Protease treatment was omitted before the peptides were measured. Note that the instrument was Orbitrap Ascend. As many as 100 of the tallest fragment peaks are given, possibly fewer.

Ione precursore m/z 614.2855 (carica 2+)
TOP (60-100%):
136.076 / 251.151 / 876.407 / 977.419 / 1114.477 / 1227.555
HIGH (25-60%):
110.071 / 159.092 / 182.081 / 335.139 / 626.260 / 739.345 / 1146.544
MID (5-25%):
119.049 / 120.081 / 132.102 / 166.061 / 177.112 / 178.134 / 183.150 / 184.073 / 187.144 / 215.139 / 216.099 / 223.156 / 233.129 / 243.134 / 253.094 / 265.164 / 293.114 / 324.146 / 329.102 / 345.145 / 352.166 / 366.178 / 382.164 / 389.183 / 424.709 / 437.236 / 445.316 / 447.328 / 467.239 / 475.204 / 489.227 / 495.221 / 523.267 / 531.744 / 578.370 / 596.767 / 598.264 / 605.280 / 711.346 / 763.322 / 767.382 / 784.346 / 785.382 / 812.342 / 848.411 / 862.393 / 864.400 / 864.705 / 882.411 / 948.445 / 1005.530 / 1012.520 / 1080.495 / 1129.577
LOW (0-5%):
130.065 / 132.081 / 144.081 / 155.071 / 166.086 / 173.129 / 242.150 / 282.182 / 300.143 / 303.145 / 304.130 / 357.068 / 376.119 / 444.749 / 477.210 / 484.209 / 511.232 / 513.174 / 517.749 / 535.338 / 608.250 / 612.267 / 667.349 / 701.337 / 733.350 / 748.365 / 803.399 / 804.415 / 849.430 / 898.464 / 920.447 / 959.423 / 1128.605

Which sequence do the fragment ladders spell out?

With a charge of 2+, the precursor at m/z 614.2855 amounts to 1226.556 Da as a neutral molecule.

y ladder (C-terminus first), start = water + proton (19.018):
y1 166.086: +147.068 = F
y2 352.166: +186.080 = W
y3 489.227: +137.061 = H
y5 733.350: +244.123 = tentatively F + P, or L/I + M, order unknown
y6 862.393: +129.043 = E
y7 977.419: +115.026 = D
y8 1114.477: +137.058 = H
Remainder from the last y ion to MH+: 113.09 = L/I

b ladder (N-terminus first), start = proton (1.007):
b2 251.151: +250.144 = tentatively H + L/I, order unknown
b3 366.178: +115.027 = D
b4 495.221: +129.043 = E
b5 626.260: +131.039 = M
b6 739.345: +113.085 = L/I
b7 876.407: +137.062 = H
End of the b ladder to MH+ - H2O: 333.15 = tentatively F + W, order unknown

The assignment is LHDEMLHWF, and calculation gives its mass as 1226.554 Da. Note that the steps do not separate L from I.

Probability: 0.99
Fragment assignments: 166.086 (y1), 352.166 (y2), 489.227 (y3), 733.350 (y5), 862.393 (y6), 977.419 (y7), 1114.477 (y8), 251.151 (b2), 366.178 (b3), 495.221 (b4), 626.260 (b5), 739.345 (b6), 876.407 (b7), 531.744 (b8 2+), 477.210 (b4-H2O), 608.250 (b5-H2O), 223.156 (a2), 598.264 (a5), 711.346 (a6), 848.411 (a7), 605.280 (prec-H2O 2+), 1227.555 (prec), 253.094 (internal HD), 324.146 (internal HW), 376.119 (internal DEM), 511.232 (internal EMLH), 513.174 (internal HDEM), 110.071 (imm(H)), 120.081 (imm(F)), 159.092 (imm(W))